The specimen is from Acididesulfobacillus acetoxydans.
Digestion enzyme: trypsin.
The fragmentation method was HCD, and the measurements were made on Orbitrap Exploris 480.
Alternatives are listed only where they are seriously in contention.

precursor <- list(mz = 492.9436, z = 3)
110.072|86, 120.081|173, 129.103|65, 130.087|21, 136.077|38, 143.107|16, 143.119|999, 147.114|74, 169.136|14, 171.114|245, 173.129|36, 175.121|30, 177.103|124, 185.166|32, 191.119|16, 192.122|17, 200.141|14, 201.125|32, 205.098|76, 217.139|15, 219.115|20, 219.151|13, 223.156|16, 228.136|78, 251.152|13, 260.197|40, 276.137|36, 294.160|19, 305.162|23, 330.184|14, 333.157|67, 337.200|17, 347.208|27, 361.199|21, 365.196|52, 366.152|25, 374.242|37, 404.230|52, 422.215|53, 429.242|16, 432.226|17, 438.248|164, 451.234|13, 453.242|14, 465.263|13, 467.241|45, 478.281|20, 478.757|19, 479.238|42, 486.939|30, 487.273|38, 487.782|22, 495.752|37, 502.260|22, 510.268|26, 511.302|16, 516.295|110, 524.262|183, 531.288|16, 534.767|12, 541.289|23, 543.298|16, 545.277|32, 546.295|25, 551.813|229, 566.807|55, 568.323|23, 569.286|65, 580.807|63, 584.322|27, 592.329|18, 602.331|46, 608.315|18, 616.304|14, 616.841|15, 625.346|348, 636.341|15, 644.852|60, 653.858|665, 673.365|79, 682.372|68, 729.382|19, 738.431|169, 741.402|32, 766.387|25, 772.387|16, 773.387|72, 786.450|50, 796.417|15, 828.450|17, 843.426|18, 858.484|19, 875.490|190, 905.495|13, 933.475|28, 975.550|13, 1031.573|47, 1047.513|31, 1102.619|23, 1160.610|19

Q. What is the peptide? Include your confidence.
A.
- GLGFAGVHIGGHNIK (prob. 0.99)

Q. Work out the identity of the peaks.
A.
110.072 → imm. H
120.081 → imm. F
129.103 → y1-H2O
130.087 → y1-NH3
143.119 → a2
147.114 → y1
171.114 → b2
177.103 → int(GF-CO)
191.119 → int(FA-CO)
200.141 → a3
205.098 → int(GF)
219.115 → int(FA)
223.156 → int(HI-CO)
228.136 → b3
251.152 → int(HI)
260.197 → y2
276.137 → int(GFA)
294.160 → int(GVH)
333.157 → int(GFAG)
361.199 → b8-H2O^2
365.196 → int(HNI)
366.152 → int(GGHN)
374.242 → y3
422.215 → int(GHNI)
438.248 → y8^2
486.939 → precursor-H2O^3
487.273 → precursor-NH3^3
487.782 → y9^2
511.302 → y4
516.295 → y10^2
543.298 → y11-NH3^2
551.813 → y11^2
568.323 → y5
584.322 → b7-H2O
602.331 → b7
608.315 → y6-NH3
625.346 → y6
653.858 → y13^2
738.431 → y7
875.490 → y8
1031.573 → y10
1102.619 → y11

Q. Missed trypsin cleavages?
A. No site was missed.

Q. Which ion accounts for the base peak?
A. m/z: 143.119 | Ion: a2 | Description: the first 2 residues (GL), charge 1+, minus CO

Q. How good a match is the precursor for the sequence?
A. Referenced to the computed m/z of 492.9405, the error is +6.2 ppm.

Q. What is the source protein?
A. Methylenetetrahydrofolate reductase (DEACI_0514, A0A8S0X389), residues 283 to 297.